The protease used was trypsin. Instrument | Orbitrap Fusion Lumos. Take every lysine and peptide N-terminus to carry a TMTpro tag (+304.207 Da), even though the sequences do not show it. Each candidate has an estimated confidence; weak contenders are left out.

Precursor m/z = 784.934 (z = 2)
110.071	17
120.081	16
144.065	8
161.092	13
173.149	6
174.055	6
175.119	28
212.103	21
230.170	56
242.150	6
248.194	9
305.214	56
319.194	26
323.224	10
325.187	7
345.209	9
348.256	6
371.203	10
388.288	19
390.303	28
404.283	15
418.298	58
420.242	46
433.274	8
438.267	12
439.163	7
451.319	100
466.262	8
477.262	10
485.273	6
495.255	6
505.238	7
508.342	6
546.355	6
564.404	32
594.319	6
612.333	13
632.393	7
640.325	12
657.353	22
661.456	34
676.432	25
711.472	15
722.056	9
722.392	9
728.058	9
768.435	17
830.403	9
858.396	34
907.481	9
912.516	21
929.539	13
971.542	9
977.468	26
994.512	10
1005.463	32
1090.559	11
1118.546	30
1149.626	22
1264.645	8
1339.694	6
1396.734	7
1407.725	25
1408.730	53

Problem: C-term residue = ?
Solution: Lysine, written K.

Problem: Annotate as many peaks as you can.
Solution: 451.32 (y1), 564.40 (y2), 711.47 (y3), 929.54 (y4), 1149.63 (y6), 420.24 (b1), 477.26 (b2), 640.33 (b3), 858.40 (b4), 1005.46 (b5), 1118.55 (b6), 912.52 (y4-NH3), 612.33 (a3), 830.40 (a4), 977.47 (a5), 1090.56 (a6), 439.16 (internal-GYW[+31.9898]), 120.08 (imm F), 305.21 (cleaved tag)

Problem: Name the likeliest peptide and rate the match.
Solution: DGYW[+31.9898]FLK (confidence 90%)

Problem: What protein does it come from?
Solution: Disks large-associated protein 4 (Dlgap4, B1AZP2), residues 803 to 809.